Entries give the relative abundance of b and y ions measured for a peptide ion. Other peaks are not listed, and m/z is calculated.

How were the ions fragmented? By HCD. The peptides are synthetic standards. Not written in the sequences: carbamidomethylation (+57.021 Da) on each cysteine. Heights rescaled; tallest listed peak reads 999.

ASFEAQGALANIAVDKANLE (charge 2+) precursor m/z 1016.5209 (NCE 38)
<148.060, 379> y1
<159.076, 191> b2
<261.145, 317> y2
<306.145, 352> b3
<375.187, 100> y3
<435.187, 999> b4
<446.225, 90> y4
<506.225, 395> b5
<574.320, 925> y5
<634.283, 149> b6
<689.346, 599> y6
<691.305, 201> b7
<762.342, 210> b8
<788.415, 350> y7
<859.452, 334> y8
<875.426, 165> b9
<946.463, 115> b10
<1086.579, 169> y10
<1157.616, 173> y11
<1270.700, 205> y12
<1398.759, 142> y14

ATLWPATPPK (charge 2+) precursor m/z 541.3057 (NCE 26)
<147.113, 8> y1
<173.092, 69> b2
<244.166, 16> y2
<286.176, 48> b3
<305.682, 44> y6++
<341.218, 226> y3
<398.721, 81> y7++
<442.266, 29> y4
<455.263, 29> y8++
<472.255, 126> b4
<505.787, 7> y9++
<513.303, 17> y5
<569.308, 7> b5
<610.356, 999> y6
<640.345, 3> b6
<741.393, 19> b7
<796.435, 322> y7
<909.519, 129> y8
<935.499, 1> b9
<1010.567, 5> y9

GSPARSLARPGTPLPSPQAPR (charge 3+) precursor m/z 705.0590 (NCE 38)
<175.119, 458> y1
<272.172, 205> y2
<284.664, 121> y5++
<343.209, 112> y3
<376.706, 87> y7++
<448.757, 216> b9++
<481.775, 108> y9++
<568.320, 385> y5
<576.318, 94> b12++
<655.352, 178> y6
<669.368, 143> b7
<681.386, 343> b14++
<687.386, 187> y13++
<752.405, 999> y7
<773.428, 576> b16++
<822.963, 456> y16++
<865.489, 157> y8
<885.984, 113> b18++
<962.542, 595> y9
<1217.664, 276> y12